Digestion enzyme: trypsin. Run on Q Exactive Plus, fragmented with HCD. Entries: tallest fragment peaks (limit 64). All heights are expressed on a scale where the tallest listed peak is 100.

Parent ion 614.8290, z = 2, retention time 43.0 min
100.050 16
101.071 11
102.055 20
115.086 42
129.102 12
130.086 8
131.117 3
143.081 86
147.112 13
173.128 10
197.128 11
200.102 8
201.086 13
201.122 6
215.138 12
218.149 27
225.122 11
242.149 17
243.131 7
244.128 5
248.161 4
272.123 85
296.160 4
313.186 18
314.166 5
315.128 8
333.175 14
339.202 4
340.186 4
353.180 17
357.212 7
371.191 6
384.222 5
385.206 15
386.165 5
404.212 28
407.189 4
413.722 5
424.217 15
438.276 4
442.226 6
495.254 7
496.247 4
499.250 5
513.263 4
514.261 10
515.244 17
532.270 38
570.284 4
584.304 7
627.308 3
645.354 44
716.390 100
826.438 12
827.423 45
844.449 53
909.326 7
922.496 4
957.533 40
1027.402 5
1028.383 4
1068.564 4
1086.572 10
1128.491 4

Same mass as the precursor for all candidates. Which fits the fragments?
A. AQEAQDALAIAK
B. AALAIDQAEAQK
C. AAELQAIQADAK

Final answer: C, AAELQAIQADAK. Matched b and y fragment ions: 3 for A, 3 for B and 15 for C.

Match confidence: 99%
Interpreted peaks:
- imm Q, 101.071
- imm E, 102.055
- a2, 115.086
- y1-H2O, 129.102
- y1-NH3, 130.086
- b2, 143.081
- y1, 147.112
- int. QA, 200.102
- int. AE, 201.086
- y2-NH3, 201.122
- int. EL-CO, 215.138
- y2, 218.149
- int. EL-H2O, 225.122
- int. LQ, 242.149
- int. EL, 243.131
- a3, 244.128
- b3, 272.123
- int. LQA, 313.186
- int. QAD, 315.128
- y3, 333.175
- int. ELQ-H2O, 353.180
- a4, 357.212
- int. ELQ, 371.191
- int. AIQA, 384.222
- b4, 385.206
- int. QADA, 386.165
- y4, 404.212
- y8-H2O++, 413.722
- int. AELQ, 442.226
- b5-H2O, 495.254
- b5, 513.263
- y5-H2O, 514.261
- y5-NH3, 515.244
- y5, 532.270
- b6, 584.304
- y6, 645.354
- y7, 716.390
- y8-H2O, 826.438
- y8-NH3, 827.423
- y8, 844.449
- y9, 957.533
- y10-H2O, 1068.564
- y10, 1086.572